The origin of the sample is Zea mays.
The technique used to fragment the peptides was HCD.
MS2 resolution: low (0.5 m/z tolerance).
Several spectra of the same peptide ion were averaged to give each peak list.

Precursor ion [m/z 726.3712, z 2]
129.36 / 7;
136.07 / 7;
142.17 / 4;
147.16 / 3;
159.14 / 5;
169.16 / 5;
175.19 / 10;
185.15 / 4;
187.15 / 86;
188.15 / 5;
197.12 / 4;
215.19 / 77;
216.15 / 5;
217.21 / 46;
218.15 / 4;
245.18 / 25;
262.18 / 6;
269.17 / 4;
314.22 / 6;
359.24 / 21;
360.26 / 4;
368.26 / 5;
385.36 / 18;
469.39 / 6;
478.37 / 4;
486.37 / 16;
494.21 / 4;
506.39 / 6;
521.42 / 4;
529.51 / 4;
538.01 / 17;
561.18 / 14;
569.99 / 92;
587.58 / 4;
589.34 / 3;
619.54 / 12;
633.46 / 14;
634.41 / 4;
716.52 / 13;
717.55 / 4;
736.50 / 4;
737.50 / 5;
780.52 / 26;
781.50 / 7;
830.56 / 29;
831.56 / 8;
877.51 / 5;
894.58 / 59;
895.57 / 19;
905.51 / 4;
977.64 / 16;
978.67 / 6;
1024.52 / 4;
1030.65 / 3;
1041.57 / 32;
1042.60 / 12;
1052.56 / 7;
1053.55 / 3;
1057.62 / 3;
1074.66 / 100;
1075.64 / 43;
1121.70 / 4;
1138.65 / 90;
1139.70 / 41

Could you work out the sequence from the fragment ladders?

Precursor: m/z 726.3712; charge: 2+; neutral mass: 1450.728 Da.

Starting from water plus a proton (19.018), the y series reads from the C-terminus:
y1 175.19: +156.17 = R
y3 385.36: +210.17 = a gap consistent with L/I + P
y4 486.37: +101.01 = T
y5 633.46: +147.09 = perhaps F, or M(+15.99)
y6 780.52: +147.06 = F
y7 894.58: +114.06 = N
y8 1041.57: +146.99 = F
y9 1138.65: +97.08 = P
Last y ion to MH+: 313.09 = a gap, left open

b series (read from the N-terminus; start 1.007, a proton):
b2 215.19: +214.18 = a gap consistent with D + V, or L/I + T
b3 314.22: +99.03 = V

These singly charged ions give only part of the sequence: [gap 214.18]VPFNF[gap 147.09]T[gap 210.17]R.

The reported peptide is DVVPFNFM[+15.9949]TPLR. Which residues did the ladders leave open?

214.18 Da is DV, whose residues add up to 214.095.
147.09 Da is M[+15.9949], whose residues add up to 147.035.
210.17 Da is PL, whose residues add up to 210.137.
Total: 1450.728 Da calculated, 1450.728 Da from the precursor.

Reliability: 0.99
Matched peaks:
m/z 569.99: y(9)^2+
m/z 1138.65: y(9)
m/z 187.15: a(2)
m/z 215.19: b(2)
m/z 894.58: y(7)
m/z 1139.70: y(9) iso1
m/z 1041.57: y(8)
m/z 780.52: y(6)
m/z 895.57: y(7) iso1
m/z 385.36: y(3)
m/z 486.37: y(4)
m/z 633.46: y(5)
m/z 1042.60: y(8) iso1
m/z 619.54: y(10)^2+
m/z 175.19: y(1)
m/z 781.50: y(6) iso1
m/z 314.22: b(3)
m/z 469.39: y(4)-NH3
m/z 368.26: y(3)-NH3
m/z 877.51: y(7)-NH3
m/z 634.41: y(5) iso1
m/z 197.12: b(2)-H2O
m/z 521.42: y(8)^2+
m/z 1121.70: y(9)-NH3
m/z 1024.52: y(8)-NH3